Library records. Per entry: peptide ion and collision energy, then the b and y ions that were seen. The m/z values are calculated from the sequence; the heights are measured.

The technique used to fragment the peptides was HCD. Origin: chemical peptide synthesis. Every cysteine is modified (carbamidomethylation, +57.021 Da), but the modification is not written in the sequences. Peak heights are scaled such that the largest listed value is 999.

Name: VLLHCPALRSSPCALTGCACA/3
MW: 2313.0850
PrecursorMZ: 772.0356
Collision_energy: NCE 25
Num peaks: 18
250.086 696 y2
321.123 151 y3
463.303 39 b4
481.153 31 y4
538.175 79 y5
617.840 59 b11 2+
623.333 81 b5
639.223 143 y6
746.382 99 b13 2+
752.307 18 y7
781.900 364 b14 2+
838.442 699 b15 2+
888.966 441 b16 2+
917.477 195 b17 2+
997.492 494 b18 2+
1033.011 999 b19 2+
1113.026 16 b20 2+
1234.672 19 b11

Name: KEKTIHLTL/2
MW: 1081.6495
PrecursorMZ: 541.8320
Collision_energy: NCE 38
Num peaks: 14
132.102 319 y1
233.150 999 y2
258.145 269 b2
369.219 833 b6 2+
386.240 150 b3
425.761 261 b7 2+
476.285 217 b8 2+
483.293 458 y4
600.372 170 b5
697.424 115 y6
737.430 644 b6
825.519 156 y7
850.515 235 b7
954.562 189 y8

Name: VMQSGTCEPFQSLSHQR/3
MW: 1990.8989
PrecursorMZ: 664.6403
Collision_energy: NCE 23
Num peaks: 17
175.119 17 y1
231.116 257 b2
303.178 22 y2
359.175 168 b3
446.207 60 b4
527.268 45 y4
550.286 132 y9 2+
604.276 17 b6
614.807 62 y10 2+
694.822 170 y11 2+
727.385 46 y6
745.346 110 y12 2+
773.857 393 y13 2+
817.373 999 y14 2+
881.402 894 y15 2+
946.923 98 y16 2+
1099.564 56 y9

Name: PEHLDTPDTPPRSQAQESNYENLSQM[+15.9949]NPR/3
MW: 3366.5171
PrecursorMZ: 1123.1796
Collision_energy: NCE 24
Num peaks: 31
272.172 164 y2
364.162 371 b3
386.215 60 y3
477.246 328 b4
592.273 856 b5
661.309 60 y5
693.320 689 b6
748.341 154 y6
905.400 579 b8
950.445 206 b17 2+
975.468 118 y8
1006.442 172 y17 2+
1006.448 172 b9
1084.493 60 y18 2+
1104.510 142 y9
1132.514 185 b20 2+
1133.019 232 y19 2+
1181.546 401 y20 2+
1197.036 107 b21 2+
1200.553 110 b11
1232.069 999 y21 2+
1254.057 70 b22 2+
1267.574 73 y10
1310.599 141 b23 2+
1338.109 979 y23 2+
1356.654 147 b12
1381.616 83 y11
1388.633 624 y24 2+
1446.147 432 y25 2+
1502.689 320 y26 2+
1571.745 112 b14